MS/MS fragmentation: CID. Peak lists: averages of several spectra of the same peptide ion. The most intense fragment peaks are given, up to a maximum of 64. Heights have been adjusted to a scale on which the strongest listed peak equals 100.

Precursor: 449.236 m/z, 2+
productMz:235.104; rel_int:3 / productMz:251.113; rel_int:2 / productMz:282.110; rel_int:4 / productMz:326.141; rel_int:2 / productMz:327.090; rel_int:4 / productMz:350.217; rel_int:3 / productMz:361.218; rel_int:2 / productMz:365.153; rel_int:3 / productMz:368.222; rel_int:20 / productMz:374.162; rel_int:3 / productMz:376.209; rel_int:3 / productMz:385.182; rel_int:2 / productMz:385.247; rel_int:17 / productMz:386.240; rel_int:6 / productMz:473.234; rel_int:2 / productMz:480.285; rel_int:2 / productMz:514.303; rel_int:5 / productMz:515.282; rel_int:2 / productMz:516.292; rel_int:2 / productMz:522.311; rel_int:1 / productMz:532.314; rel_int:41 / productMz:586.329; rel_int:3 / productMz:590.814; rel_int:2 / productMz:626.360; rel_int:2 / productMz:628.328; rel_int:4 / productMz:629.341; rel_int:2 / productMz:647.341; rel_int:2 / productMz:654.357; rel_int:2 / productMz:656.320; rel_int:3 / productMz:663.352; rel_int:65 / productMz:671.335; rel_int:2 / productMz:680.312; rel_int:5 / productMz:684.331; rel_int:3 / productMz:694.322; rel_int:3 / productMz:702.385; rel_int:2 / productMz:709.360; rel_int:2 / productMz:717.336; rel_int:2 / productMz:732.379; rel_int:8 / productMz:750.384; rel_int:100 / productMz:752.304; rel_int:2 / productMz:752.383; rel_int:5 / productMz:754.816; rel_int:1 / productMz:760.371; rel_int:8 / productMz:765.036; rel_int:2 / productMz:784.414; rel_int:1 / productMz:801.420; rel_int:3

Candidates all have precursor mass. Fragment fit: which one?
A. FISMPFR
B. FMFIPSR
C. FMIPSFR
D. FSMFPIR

Answer: D
b and y ions with a match: 1 for A, 1 for B, 1 for C and 5 for D.

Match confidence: high, 98%
Labelled peaks: 235.10 (b2); 368.22 (y3-NH3); 385.25 (y3); 514.30 (y4-H2O); 532.31 (y4); 663.35 (y5); 732.38 (y6-H2O); 750.38 (y6)